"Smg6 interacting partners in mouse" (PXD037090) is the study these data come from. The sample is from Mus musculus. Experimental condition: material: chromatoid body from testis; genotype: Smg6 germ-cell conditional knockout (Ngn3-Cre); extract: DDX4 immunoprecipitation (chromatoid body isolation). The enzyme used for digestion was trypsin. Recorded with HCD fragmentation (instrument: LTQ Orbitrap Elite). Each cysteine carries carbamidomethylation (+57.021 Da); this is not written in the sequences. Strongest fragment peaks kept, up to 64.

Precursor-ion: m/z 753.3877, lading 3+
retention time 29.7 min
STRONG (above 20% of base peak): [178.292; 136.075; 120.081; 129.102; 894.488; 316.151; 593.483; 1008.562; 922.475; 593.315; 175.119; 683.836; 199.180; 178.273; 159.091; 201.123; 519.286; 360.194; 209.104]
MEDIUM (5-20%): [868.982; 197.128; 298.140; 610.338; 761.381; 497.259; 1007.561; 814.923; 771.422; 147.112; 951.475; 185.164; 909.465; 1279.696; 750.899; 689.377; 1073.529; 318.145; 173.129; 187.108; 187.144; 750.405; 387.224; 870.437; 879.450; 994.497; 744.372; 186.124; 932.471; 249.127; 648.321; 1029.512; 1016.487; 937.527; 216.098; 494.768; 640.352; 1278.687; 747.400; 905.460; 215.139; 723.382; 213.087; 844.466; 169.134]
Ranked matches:
  LSDVSQESEYLIGQVLHANR [very strong]
Theoretical neutral mass: 2257.1339 Da; Precursor error: +3.3 ppm; Intensity explained: 31%; Bond coverage: 11 of 19; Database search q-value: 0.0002; Residues the ladder does not order: L1-S2, S5-Q6, S8-L11, G13-V15, A18-N19
Matched peaks:
- 136.075: immonium Y
- 173.129: a2
- 175.119: y1
- 201.123: b2
- 298.140: b3-H2O
- 316.151: b3
- 360.194: y3
- 497.259: y4
- 593.315: y5-NH3
- 610.338: y5
- 750.405: y13^2
- 814.923: y14^2
- 870.437: y15-NH3^2
- 894.488: y8
- 922.475: y16^2
- 1007.561: y9
- 1029.512: y18^2